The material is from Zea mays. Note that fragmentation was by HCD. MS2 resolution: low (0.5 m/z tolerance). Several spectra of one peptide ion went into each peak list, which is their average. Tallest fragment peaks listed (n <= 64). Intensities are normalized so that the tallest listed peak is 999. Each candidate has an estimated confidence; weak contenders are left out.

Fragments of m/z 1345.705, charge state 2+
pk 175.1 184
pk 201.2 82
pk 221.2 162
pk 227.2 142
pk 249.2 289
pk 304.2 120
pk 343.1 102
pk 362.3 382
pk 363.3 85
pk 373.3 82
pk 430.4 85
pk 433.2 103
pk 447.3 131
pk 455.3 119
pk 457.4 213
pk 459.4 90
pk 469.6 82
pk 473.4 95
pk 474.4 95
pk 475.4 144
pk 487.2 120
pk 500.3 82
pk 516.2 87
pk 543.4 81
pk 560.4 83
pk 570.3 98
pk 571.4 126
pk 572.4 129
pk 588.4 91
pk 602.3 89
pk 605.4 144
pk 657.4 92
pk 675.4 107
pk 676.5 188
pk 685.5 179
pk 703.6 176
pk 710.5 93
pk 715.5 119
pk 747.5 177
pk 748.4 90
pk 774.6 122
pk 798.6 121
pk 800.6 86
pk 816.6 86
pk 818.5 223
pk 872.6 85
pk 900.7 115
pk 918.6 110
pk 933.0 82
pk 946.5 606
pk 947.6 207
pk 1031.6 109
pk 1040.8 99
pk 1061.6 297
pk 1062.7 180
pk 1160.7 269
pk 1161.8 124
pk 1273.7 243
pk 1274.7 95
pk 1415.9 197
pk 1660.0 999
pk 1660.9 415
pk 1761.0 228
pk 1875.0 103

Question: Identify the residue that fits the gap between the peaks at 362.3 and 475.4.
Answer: A difference of 113.1 is observed; it matches leucine or isoleucine (L/I), residue mass 113.1.

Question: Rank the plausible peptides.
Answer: TFLLLDLNTPFAALVDGAAAATAEER
Assignment confidence: firm
Close rivals: none

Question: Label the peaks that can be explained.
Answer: 175.1 -> y_1, 304.2 -> y_2, 433.2 -> y_3, 605.4 -> y_5, 676.5 -> y_6, 747.5 -> y_7, 818.5 -> y_8, 946.5 -> y_10, 1061.6 -> y_11, 1160.7 -> y_12, 1273.7 -> y_13, 1415.9 -> y_15, 1660.0 -> y_17, 1761.0 -> y_18, 1875.0 -> y_19, 249.2 -> b_2, 362.3 -> b_3, 475.4 -> b_4, 703.6 -> b_6, 816.6 -> b_7, 1031.6 -> b_9, 487.2 -> y_4-17, 800.6 -> y_8-18, 457.4 -> b_4-18, 685.5 -> b_6-18, 798.6 -> b_7-18, 221.2 -> a_2, 447.3 -> a_4, 675.4 -> a_6, 588.4 -> b_5 or y_5-17, 363.3 -> b_3 iso1, 748.4 -> y_7 iso1, 947.6 -> y_10 iso1, 1062.7 -> y_11 iso1, 1161.8 -> y_12 iso1, 1274.7 -> y_13 iso1, 1660.9 -> y_17 iso1

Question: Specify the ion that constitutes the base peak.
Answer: Ion y_17 is the peak at m/z 1660.0: the last 17 residues (PFAALVDGAAAATAEER), charge 1+.

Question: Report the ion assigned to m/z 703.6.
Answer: The peak at m/z 703.6 belongs to b_6, i.e. the first 6 residues (TFLLLD), charge 1+.